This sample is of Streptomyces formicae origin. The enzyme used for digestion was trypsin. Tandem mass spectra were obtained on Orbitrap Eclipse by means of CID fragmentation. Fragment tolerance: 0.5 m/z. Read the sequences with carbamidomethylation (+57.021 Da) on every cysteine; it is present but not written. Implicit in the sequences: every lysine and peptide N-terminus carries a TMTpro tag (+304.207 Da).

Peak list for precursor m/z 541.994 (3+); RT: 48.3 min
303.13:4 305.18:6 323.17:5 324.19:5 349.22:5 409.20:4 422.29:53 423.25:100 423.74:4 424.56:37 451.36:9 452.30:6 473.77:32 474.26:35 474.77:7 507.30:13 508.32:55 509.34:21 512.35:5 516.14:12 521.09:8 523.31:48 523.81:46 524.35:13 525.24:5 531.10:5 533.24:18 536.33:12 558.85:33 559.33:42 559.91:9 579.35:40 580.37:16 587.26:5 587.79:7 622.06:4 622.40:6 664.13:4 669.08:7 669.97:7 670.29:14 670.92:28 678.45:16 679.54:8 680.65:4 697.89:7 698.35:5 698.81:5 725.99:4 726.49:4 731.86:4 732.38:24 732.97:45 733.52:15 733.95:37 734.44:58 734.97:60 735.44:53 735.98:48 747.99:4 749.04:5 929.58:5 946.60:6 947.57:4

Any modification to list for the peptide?
No, there is none to report.

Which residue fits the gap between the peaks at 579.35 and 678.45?
Subtraction gives 99.10, which matches the residue mass of valine (V) (99.07).

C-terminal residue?
K, lysine.

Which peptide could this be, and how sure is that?
- RGEVAEVAGK: 0.90
- REEVAGVAGK: 0.10

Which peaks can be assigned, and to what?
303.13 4 none
305.18 6 none
323.17 5 none
324.19 5 none
349.22 5 none
409.20 4 b5++
422.29 53 none
423.25 100 none
423.74 4 none
424.56 37 none
451.36 9 y1
452.30 6 none
473.77 32 none
474.26 35 b6++
474.77 7 none
507.30 13 none
508.32 55 y2
509.34 21 y2 iso1
512.35 5 none
516.14 12 none
521.09 8 none
523.31 48 b7++
523.81 46 none
524.35 13 none
525.24 5 none
531.10 5 none
533.24 18 none
536.33 12 precursor-H2O+++
558.85 33 b8++
559.33 42 none
559.91 9 none
579.35 40 y3
580.37 16 y3 iso1
587.26 5 none
587.79 7 none
622.06 4 none
622.40 6 none
664.13 4 none
669.08 7 none
669.97 7 none
670.29 14 none
670.92 28 none
678.45 16 y4
679.54 8 y4 iso1
680.65 4 none
697.89 7 none
698.35 5 none
698.81 5 none
725.99 4 none
726.49 4 none
731.86 4 none
732.38 24 none
732.97 45 none
733.52 15 none
733.95 37 none
734.44 58 none
734.97 60 none
735.44 53 none
735.98 48 none
747.99 4 none
749.04 5 none
929.58 5 none
946.60 6 b6
947.57 4 b6 iso1

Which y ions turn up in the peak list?
y1, y2, y3 and y4.

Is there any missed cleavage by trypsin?
Number missed: 1, directly after R1.